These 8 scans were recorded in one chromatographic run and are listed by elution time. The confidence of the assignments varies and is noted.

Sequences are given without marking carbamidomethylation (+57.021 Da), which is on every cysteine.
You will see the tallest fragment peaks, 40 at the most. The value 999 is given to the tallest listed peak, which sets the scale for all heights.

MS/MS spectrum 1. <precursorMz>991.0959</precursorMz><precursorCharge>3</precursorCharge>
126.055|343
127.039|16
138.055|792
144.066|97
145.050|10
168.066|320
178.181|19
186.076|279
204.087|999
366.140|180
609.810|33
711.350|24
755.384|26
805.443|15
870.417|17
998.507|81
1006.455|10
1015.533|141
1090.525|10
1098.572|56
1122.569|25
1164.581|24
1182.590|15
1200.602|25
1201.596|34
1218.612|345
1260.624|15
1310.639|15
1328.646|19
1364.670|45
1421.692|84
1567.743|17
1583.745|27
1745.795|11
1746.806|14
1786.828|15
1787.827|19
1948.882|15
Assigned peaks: -
Possible identities: no peptide assigned

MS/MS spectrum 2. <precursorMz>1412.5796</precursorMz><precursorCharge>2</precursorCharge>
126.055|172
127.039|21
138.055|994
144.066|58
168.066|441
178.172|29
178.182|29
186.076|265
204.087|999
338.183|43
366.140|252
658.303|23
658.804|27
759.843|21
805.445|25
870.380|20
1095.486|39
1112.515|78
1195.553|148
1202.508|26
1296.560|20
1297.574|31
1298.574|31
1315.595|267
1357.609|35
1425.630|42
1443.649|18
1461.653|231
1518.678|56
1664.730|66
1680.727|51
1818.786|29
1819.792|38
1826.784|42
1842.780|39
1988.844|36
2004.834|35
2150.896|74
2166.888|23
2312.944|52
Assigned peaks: 338.183: y2, 870.380: y7, 138.055: oxonium HexNAc fragment, 144.066: oxonium HexNAc fragment, 168.066: oxonium HexNAc-2H2O, 186.076: oxonium HexNAc-H2O, 204.087: oxonium HexNAc, 366.140: oxonium HexHexNAc, 658.303: Y1^2, 759.843: Y2^2, 1112.515: Y0, 1315.595: Y1, 1461.653: Y1+Fuc, 1518.678: Y2, 1664.730: Y2+Fuc, 1680.727: Y3, 1842.780: Y4, 2004.834: Y5, 658.804: Y1^2 13C
Possible identities:
- KNASNMEYR, glycosylated (about 1712 Da of glycan, composition uncertain) [0.90]

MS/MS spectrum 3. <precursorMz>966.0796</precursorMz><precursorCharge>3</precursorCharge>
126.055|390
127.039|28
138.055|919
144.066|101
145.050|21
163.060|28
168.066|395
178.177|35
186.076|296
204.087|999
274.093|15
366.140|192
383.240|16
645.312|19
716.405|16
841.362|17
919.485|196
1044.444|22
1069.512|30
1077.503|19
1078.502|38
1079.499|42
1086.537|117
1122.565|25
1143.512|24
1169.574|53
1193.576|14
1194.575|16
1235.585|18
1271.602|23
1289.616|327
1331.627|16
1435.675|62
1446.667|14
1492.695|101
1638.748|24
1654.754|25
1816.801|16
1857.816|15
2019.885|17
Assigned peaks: 383.240: y3, 841.362: b8, 138.055: oxonium HexNAc fragment, 144.066: oxonium HexNAc fragment, 168.066: oxonium HexNAc-2H2O, 186.076: oxonium HexNAc-H2O, 204.087: oxonium HexNAc, 366.140: oxonium HexHexNAc, 645.312: Y1^2, 1086.537: Y0, 1289.616: Y1, 1435.675: Y1+Fuc, 1492.695: Y2, 1638.748: Y2+Fuc, 1654.754: Y3, 1816.801: Y4
Possible identities:
- TLNCSGAHVK plus an N-glycan near 1810 Da; its composition is open [0.90]

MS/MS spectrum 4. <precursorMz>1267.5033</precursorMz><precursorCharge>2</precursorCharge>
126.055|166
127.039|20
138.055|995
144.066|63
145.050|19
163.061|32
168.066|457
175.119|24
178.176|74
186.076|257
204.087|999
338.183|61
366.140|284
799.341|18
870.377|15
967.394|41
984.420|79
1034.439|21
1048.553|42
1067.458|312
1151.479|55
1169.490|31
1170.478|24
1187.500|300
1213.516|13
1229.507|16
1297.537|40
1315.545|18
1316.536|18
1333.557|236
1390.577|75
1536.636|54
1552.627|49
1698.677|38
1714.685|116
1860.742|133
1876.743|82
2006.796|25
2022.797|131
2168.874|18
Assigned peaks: 175.119: y1, 338.183: y2, 799.341: y6, 870.377: y7, 138.055: oxonium HexNAc fragment, 144.066: oxonium HexNAc fragment, 168.066: oxonium HexNAc-2H2O, 186.076: oxonium HexNAc-H2O, 204.087: oxonium HexNAc, 366.140: oxonium HexHexNAc, 984.420: Y0, 1187.500: Y1, 1333.557: Y1+Fuc, 1390.577: Y2, 1536.636: Y2+Fuc, 1552.627: Y3, 1714.685: Y4, 1876.743: Y5
Possible identities:
- NASNMEYR carrying about 1550 Da of N-glycan of unsettled composition [0.90]

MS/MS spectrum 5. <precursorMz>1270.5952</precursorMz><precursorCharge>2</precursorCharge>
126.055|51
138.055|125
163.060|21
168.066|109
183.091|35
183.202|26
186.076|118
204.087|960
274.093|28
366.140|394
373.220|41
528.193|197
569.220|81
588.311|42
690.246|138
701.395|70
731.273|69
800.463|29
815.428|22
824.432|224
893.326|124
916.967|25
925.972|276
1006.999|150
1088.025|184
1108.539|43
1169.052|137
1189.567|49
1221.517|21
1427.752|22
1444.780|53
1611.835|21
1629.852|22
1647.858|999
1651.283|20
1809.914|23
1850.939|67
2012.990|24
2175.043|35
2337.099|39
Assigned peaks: 373.220: y3, 588.311: y5, 701.395: y6, 800.463: y7, 138.055: oxonium HexNAc fragment, 168.066: oxonium HexNAc-2H2O, 186.076: oxonium HexNAc-H2O, 204.087: oxonium HexNAc, 366.140: oxonium HexHexNAc, 528.193: oxonium Hex2HexNAc, 824.432: Y1^2, 925.972: Y2^2, 1006.999: Y3^2, 1088.025: Y4^2, 1169.052: Y5^2, 1444.780: Y0, 1647.858: Y1, 1850.939: Y2, 2012.990: Y3, 2175.043: Y4, 2337.099: Y5
Possible identities:
- ANSTGTLVITNPTR with an N-glycan of about 1095 Da, composition not settled [0.90]

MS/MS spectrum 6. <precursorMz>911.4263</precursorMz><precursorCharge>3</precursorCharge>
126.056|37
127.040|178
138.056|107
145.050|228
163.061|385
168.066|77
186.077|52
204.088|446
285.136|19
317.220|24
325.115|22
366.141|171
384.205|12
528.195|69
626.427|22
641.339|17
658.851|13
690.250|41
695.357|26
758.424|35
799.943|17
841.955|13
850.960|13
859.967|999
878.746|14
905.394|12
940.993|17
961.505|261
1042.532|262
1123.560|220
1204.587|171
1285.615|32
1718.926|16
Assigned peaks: 317.220: y3, 626.427: y6, 285.136: b2, 384.205: b3, 138.056: oxonium HexNAc fragment, 168.066: oxonium HexNAc-2H2O, 186.077: oxonium HexNAc-H2O, 204.088: oxonium HexNAc, 366.141: oxonium HexHexNAc, 528.195: oxonium Hex2HexNAc, 641.339: Y2^3, 695.357: Y3^3, 758.424: Y0^2, 859.967: Y1^2, 961.505: Y2^2, 1042.532: Y3^2, 1123.560: Y4^2, 1204.587: Y5^2, 1718.926: Y1
Possible identities:
- FHVN[Glycan:HexNAc2Hex5]YTQPLVAVK [0.90]
Mods: an N-glycan of composition HexNAc2Hex5 on N4
Order not shown by the fragments: F1-H2, N4-Q7, P8-V10, A11-K13

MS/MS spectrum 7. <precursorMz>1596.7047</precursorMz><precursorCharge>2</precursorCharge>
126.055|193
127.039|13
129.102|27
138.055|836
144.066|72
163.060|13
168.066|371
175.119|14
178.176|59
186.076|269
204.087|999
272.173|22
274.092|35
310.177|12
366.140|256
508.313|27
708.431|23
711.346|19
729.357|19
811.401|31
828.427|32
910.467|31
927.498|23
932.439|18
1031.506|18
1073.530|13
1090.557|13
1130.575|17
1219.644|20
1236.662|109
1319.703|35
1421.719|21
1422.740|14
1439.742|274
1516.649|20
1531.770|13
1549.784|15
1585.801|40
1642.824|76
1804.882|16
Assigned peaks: 310.177: y2, 508.313: y4, 708.431: y6, 729.357: b6, 828.427: b7, 927.498: b8, 1090.557: b9, 129.102: y1-H2O, 711.346: b6-H2O, 811.401: b7-NH3, 910.467: b8-NH3, 1073.530: b9-NH3, 272.173: a2, 138.055: oxonium HexNAc fragment, 144.066: oxonium HexNAc fragment, 168.066: oxonium HexNAc-2H2O, 186.076: oxonium HexNAc-H2O, 204.087: oxonium HexNAc, 366.140: oxonium HexHexNAc, 1236.662: Y0, 1439.742: Y1, 1585.801: Y1+Fuc, 1642.824: Y2, 1804.882: Y3
Possible identities:
- WINDTVVVYK, glycosylated (about 1956 Da of glycan, composition uncertain) [0.90]

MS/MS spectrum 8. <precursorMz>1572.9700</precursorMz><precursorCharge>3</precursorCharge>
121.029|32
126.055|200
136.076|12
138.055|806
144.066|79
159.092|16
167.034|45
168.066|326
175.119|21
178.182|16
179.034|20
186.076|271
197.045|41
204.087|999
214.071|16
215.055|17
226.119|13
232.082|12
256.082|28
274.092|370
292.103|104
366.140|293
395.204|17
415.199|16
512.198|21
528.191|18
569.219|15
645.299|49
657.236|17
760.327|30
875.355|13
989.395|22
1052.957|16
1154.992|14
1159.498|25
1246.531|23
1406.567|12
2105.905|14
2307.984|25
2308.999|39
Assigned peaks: 175.119: y1, 395.204: y3, 645.299: y5, 760.327: y6, 875.355: y7, 989.395: y8, 1159.498: y10, 1246.531: y11, 1406.567: y12, 415.199: b3, 138.055: oxonium HexNAc fragment, 144.066: oxonium HexNAc fragment, 168.066: oxonium HexNAc-2H2O, 186.076: oxonium HexNAc-H2O, 204.087: oxonium HexNAc, 274.092: oxonium NeuAc-H2O, 292.103: oxonium NeuAc, 366.140: oxonium HexHexNAc, 512.198: oxonium HexHexNAcFuc, 528.191: oxonium Hex2HexNAc, 657.236: oxonium HexHexNAcNeuAc, 1052.957: Y0^2, 2307.984: Y1, 136.076: Imm-Y, 159.092: Imm-W, 2308.999: Y1 13C
Possible identities:
- LDWLGNCSGLNDDSYGYR with an N-glycan of about 2612 Da, composition not settled [0.90]

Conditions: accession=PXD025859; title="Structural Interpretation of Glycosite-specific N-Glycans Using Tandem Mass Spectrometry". Sample conditions: organism: Mus musculus; material: brain; treatment: untreated; extract: MAX glycopeptide enrichment. The enzyme used for digestion was trypsin. Instrument: Orbitrap Fusion Lumos; fragmentation: HCD.